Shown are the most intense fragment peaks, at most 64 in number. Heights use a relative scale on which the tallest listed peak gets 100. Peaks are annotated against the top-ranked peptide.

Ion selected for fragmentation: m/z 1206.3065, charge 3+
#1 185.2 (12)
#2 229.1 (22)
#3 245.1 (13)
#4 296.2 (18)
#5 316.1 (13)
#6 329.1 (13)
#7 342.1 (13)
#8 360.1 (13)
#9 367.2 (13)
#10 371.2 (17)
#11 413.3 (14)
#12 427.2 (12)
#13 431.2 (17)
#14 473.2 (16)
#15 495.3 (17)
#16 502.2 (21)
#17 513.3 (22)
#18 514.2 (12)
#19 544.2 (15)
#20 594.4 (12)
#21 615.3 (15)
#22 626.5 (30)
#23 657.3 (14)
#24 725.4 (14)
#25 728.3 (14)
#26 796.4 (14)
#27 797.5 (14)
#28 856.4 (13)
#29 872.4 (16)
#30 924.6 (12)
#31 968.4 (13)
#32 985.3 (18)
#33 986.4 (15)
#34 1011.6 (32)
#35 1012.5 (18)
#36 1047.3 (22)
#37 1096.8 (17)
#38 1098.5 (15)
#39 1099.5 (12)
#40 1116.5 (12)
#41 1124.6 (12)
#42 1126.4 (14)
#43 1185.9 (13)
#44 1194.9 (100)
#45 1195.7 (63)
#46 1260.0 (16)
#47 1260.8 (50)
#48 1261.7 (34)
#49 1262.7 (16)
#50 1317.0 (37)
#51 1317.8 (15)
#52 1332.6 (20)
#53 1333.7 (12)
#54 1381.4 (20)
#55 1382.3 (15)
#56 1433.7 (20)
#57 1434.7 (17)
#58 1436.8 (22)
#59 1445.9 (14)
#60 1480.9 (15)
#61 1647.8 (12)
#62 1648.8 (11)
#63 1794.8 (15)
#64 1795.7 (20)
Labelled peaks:
| m/z | ion |
|---|---|
| 342.1 | b3 |
| 495.3 | y4-H2O |
| 513.3 | y4 |
| 626.5 | y5 |
| 657.3 | b6 |
| 725.4 | y6 |
| 728.3 | b7 |
| 796.4 | y7 |
| 856.4 | b8 |
| 924.6 | y8 |
| 968.4 | b9-NH3 |
| 985.3 | b9 or b19++ |
| 1011.6 | y9 or y19++ |
| 1047.3 | y20++ |
| 1096.8 | y21++ |
| 1098.5 | b10 |
| 1099.5 | b10 isotope |
| 1124.6 | y10 |
| 1185.9 | y23-H2O++ |
| 1194.9 | y23++ |
| 1317.0 | y25++ |
| 1332.6 | y12 |
| 1333.7 | y12 isotope |
| 1381.4 | y26++ |
| 1433.7 | y13 |
| 1434.7 | y13 isotope |
| 1480.9 | y28++ |
| 1647.8 | y15 |
| 1648.8 | y15 isotope |
| 1794.8 | y16 |
| 1795.7 | y16 isotope |
Top candidate: ILDDEAAQELMPVVAGAVFTLTAHLSQAVLTEQK[Label:13C(6)15N(2)]
P(correct): 99%
Other candidates: none
Modifications: a heavy SILAC label on K34
Calculated mass: 3615.8949 Da
Explained intensity: 51%
Bond coverage: 19 of 33
Protein: Nuclear pore complex protein Nup205 (NUP205, Q92621)
Protein's organism: Homo sapiens
Neutral mass: 3615.898 Da
Residues the ladder does not order: I1-D3, D4-A6, P12-V13, A15-V18, T20-L21, A23-H24, L25-S26, T31-K34

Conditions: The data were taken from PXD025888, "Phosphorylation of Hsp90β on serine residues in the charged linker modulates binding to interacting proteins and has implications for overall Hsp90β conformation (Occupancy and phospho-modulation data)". Sample source (organism): Homo sapiens. Note that the instrument was Orbitrap Fusion. Fragment masses are of low resolution, good to about 0.5 m/z.